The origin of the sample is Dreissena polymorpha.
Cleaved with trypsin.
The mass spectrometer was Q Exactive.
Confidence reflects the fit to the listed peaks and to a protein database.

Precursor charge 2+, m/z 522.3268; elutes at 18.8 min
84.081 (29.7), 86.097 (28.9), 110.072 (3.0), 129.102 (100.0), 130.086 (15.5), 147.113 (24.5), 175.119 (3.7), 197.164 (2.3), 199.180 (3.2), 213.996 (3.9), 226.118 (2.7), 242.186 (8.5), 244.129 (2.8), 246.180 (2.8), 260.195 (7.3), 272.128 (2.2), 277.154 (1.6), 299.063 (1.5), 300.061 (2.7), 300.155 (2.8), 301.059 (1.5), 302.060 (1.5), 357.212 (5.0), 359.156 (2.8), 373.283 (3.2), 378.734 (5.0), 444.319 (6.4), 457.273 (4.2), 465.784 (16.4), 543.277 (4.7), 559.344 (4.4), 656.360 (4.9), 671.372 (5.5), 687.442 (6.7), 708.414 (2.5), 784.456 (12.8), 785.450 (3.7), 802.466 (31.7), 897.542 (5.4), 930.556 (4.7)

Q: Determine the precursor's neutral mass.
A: Evaluating 2 × (m/z − 1.00728) gives 1042.639 Da.

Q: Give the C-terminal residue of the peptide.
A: K (lysine).

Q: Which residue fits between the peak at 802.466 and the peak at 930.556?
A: Between the peaks lies a gap of 128.090, matching lysine (K), for which the residue mass is 128.095.

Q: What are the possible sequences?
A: LKDKDALLK
Certainty: high

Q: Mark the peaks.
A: 147.113 -> y1, 260.195 -> y2, 373.283 -> y3, 444.319 -> y4, 559.344 -> y5, 687.442 -> y6, 802.466 -> y7, 930.556 -> y8, 465.784 -> y8(2+), 242.186 -> b2, 357.212 -> b3, 671.372 -> b6, 784.456 -> b7, 897.542 -> b8, 129.102 -> y1-H2O, 130.086 -> y1-NH3, 457.273 -> y8-NH3(2+), 244.129 -> int(KD), 300.155 -> int(DAL), 359.156 -> int(DKD), 84.081 -> immonium K-NH3, 86.097 -> immonium L/I

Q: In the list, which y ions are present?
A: y1, y2, y3, y4, y5, y6, y7 and y8.